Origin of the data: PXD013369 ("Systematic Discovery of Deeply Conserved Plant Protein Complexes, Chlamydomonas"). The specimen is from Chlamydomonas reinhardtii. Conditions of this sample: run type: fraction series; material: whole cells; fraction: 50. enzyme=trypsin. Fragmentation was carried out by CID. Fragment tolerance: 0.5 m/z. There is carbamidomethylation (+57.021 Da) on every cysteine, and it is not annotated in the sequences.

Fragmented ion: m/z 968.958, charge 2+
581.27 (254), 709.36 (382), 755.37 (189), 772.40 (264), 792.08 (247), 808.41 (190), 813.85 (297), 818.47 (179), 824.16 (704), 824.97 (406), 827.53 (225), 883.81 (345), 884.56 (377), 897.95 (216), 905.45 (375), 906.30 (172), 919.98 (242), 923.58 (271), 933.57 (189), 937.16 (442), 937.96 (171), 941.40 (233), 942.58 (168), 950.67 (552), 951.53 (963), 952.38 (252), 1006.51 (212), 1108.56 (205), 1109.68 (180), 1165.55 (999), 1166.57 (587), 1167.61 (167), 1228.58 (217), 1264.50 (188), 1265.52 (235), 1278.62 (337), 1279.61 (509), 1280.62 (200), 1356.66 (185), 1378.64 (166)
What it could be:
#1 VALGM(ox)ANVGGGGEVQYDQR (confidence 90%)
Calculated monoisotopic mass: 1935.9109 Da | Matched intensity: 37% | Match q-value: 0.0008 | Taxon: Chlamydomonas reinhardtii | Order not shown by the fragments: V1-A2, G4-A6, G10-E13, Y16-R19
Assignments: y4 = 581.27 | y5 = 709.36 | b8-NH3 = 755.37 | b8 = 772.40 | y6 = 808.41 | y16-H2O++ = 818.47 | y16++ = 827.53 | y17++ = 883.81 | y10 = 1108.56 | y10 M+1 = 1109.68 | y11 = 1165.55 | y11 M+1 = 1166.57 | b14 = 1228.58 | y12 = 1264.50 | b15 = 1356.66 | y13 = 1378.64